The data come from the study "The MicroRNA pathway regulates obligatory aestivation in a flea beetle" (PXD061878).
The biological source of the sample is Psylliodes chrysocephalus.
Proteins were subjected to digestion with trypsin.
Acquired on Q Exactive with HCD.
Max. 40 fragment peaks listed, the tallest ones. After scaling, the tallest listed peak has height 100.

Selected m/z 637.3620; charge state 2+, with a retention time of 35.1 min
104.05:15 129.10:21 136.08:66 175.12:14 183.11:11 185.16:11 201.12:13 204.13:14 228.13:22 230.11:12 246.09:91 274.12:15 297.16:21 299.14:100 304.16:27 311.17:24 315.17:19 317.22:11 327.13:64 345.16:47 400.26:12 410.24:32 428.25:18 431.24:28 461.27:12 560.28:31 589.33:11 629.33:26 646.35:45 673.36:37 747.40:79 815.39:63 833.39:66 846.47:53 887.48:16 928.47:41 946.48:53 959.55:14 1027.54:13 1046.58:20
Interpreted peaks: 129.10 y1-H2O; 204.13 y2; 228.13 b3; 297.16 b4-H2O; 315.17 b4; 317.22 y3; 400.26 a5; 410.24 b5-H2O; 428.25 b5; 461.27 y5; 589.33 y7; 629.33 y8-NH3; 646.35 y8; 747.40 y9; 846.47 y10; 959.55 y11; 1046.58 y12
Ranking:
1. GAVSLVTGGASGLGK, confident, 99%
PTMs: none | Monoisotopic mass: 1272.7038 Da | Precursor mass error: +4.5 ppm | Matched intensity: 34% | Backbone bonds with an ion: 9 of 14 | Precursor neutral mass: 1272.709 Da | Order taken from the database: G1-V3, G9-A10, S11-G12, G14-K15
Probable second peptide in the scan: YYIC[Carbamidomethyl]LEGQAR (2+), giving 175.12 y1; 327.13 b2; 431.24 y4; 560.28 y5; 673.36 y6; 833.39 y7; 946.48 y8